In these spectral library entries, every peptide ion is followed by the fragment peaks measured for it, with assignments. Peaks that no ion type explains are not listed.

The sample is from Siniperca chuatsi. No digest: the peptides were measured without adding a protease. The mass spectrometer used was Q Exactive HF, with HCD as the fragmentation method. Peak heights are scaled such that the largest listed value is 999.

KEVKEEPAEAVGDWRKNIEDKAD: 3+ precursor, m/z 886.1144
1382.666(267) b13
1200.599(530) y21(2+) isotope
1200.088(278) y21(2+)
1162.589(394) b20(2+)
1150.561(360) y20(2+)
1105.061(267) b19(2+)
1086.514(639) y19(2+)
1040.529(314) b9
1021.992(315) y18(2+)
1012.989(168) y18-18(2+)
957.472(644) y17(2+)
880.441(997) precursor-17(3+)
880.112(475) precursor-18(3+)
873.428(153) y15(2+)
843.414(254) y22(3+)
800.399(355) y14-17(2+)
767.380(158) y20(3+)
743.385(343) b6
725.377(207) b6-18
637.830(886) y10(2+)
596.336(245) b5-18
577.246(151) y5
485.308(284) b4
448.204(321) y4
357.212(599) b3
339.202(296) b3-18
333.178(741) y3
258.144(352) b2
240.135(999) b2-18
102.055(303) imm E
Match probability: 0.99

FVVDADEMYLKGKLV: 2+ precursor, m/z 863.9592
1480.762(91) y13
1381.706(85) y12
1363.687(37) y12-18
1266.674(52) y11
1195.638(72) y10
1080.614(56) y9
776.346(49) b7
740.890(59) y13(2+)
691.361(40) y12(2+)
682.347(41) y12-18(2+)
657.466(82) y6
544.383(174) y5
461.238(59) b4
431.142(38) internal DADE
427.303(104) internal LKGK
416.287(95) y4
401.166(55) internal VDAD
376.117(43) internal DEM
346.214(57) b3
316.116(36) internal ADE
314.220(116) internal KGK
302.099(38) internal DAD
299.207(46) internal LKG
286.139(43) internal VDA
247.144(826) b2
231.170(72) y2
219.149(999) a2
136.076(150) imm Y
120.081(536) imm F
104.053(42) imm M
102.055(63) imm E
Match probability: 0.99

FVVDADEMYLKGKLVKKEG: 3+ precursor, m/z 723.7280
1393.828(11) y12
1262.781(24) y11
1099.722(28) y10
1011.552(30) y18(2+)
986.639(39) y9
962.018(351) y17(2+)
953.010(19) y17-18(2+)
912.481(180) y16(2+)
903.976(16) y16-17(2+)
858.542(55) y8
819.452(42) y14(2+)
810.450(30) y14-18(2+)
761.935(47) y13(2+)
752.931(29) y13-18(2+)
697.415(25) y12(2+)
673.428(18) y6
641.682(11) y17(3+)
631.892(15) y11(2+)
560.341(26) y5
461.274(82) y4
431.141(28) internal DADE
401.166(19) internal VDAD
398.277(11) internal GKLV
376.118(13) internal DEM
346.212(22) b3
333.177(168) y3
316.114(17) internal ADE
302.098(18) internal DAD
286.139(14) internal VDA
257.197(40) internal KK
247.144(465) b2
245.076(22) internal DE
242.186(11) internal LK
228.171(13) internal VK
219.149(999) a2
215.103(48) internal VD
199.144(12) internal VV
187.107(18) internal VD-28
187.071(35) y2-18
171.149(36) internal VV-28
136.076(13) imm Y
120.081(586) imm F
104.053(19) imm M
102.055(10) imm E
Match probability: 0.99

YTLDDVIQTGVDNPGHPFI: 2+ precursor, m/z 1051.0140
1394.700(361) y13
1281.630(237) y12
1264.609(486) y12-17
1263.605(178) y12-18
1153.561(537) y11
896.424(218) y8
781.395(291) y7
707.322(320) b6
689.316(398) b6-18
679.325(183) a6
667.356(999) y6
608.254(386) b5
590.244(273) b5-18
495.272(266) y4-18
493.229(350) b4
445.190(327) internal TLDD
443.213(351) internal LDDV
406.184(202) internal NPGH
376.223(524) y3
360.193(271) b3-18
344.146(470) internal LDD
330.129(361) internal DDV
292.140(383) internal PGH
279.171(120) y2
265.118(536) b2
247.107(346) b2-18
237.123(350) a2
136.076(627) imm Y
120.081(641) imm F
110.072(696) imm H
Match probability: 0.99

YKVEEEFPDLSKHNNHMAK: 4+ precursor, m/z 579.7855
1066.517(33) y9
851.394(124) y7
834.399(82) y14(2+)
778.361(211) b6
769.878(31) y13(2+)
760.348(61) b6-18
714.336(66) y6
696.346(542) y12(2+)
687.344(127) y12-18(2+)
647.818(181) y11(2+)
639.308(52) y11-17(2+)
632.299(52) b5-17
631.306(39) b5-18
600.287(41) y5
590.306(161) y10(2+)
582.298(45) y10-17(2+) isotope
581.797(37) y10-17(2+)
541.297(51) internal PDLSK
533.764(58) y9(2+)
502.743(51) b8-18(2+)
486.252(41) y4
464.567(317) y12(3+)
426.201(33) y7(2+)
413.201(46) internal PDLS
391.234(37) b3
389.684(38) b6(2+)
388.138(32) internal EEE
358.159(45) internal VEE
349.190(71) y3
326.172(68) internal PDL
292.165(79) b2
259.091(46) internal EE
241.082(51) internal EE-18
229.118(104) internal VE
218.150(94) y2
216.132(66) internal SK
213.087(216) internal PD
201.124(111) y2-17
185.092(59) internal PD-28
147.113(73) y1
136.076(139) imm Y
130.086(37) y1-17
129.102(775) y1-18
120.081(999) imm F
110.071(63) imm H
102.055(131) imm E
Match probability: 0.99